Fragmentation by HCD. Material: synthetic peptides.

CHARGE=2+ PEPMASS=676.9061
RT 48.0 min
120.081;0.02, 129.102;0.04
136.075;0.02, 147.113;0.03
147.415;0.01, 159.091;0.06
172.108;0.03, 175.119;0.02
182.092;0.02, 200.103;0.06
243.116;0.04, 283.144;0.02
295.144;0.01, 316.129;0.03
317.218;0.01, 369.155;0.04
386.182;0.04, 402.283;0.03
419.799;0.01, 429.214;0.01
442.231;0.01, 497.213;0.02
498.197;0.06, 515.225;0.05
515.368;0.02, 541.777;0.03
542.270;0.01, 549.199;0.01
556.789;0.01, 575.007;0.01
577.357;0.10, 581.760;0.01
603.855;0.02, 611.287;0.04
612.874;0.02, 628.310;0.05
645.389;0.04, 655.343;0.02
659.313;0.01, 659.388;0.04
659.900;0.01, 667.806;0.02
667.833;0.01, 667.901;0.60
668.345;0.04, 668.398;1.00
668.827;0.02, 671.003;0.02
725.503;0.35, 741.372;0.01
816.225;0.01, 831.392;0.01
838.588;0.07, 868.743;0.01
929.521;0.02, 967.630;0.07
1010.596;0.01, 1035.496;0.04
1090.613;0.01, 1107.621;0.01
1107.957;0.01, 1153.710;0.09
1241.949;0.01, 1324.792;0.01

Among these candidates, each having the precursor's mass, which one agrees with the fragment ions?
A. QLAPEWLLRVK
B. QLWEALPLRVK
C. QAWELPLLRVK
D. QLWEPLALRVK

Answer: C

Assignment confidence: 99%
Annotated peaks: y1-H2O+ at 129.102 | y1+ at 147.113 | Imm-W at 159.091 | a2+ at 172.108 | b2-H2O+ at 182.092 | b2+ at 200.103 | int(WE) at 316.129 | b3-NH3+ at 369.155 | b3+ at 386.182 | y3+ at 402.283 | y7++ at 419.799 | int(WEL) at 429.214 | b4-H2O+ at 497.213 | b4-NH3+ at 498.197 | b4+ at 515.225 | y4+ at 515.368 | y9++ at 577.357 | b10++ at 603.855 | b5-NH3+ at 611.287 | y10++ at 612.874 | b5+ at 628.310 | precursor-H2O++ at 667.901 | precursor-NH3++ at 668.398 | y6+ at 725.503 | y7+ at 838.588 | y8+ at 967.630 | b9-NH3+ at 1090.613 | y9+ at 1153.710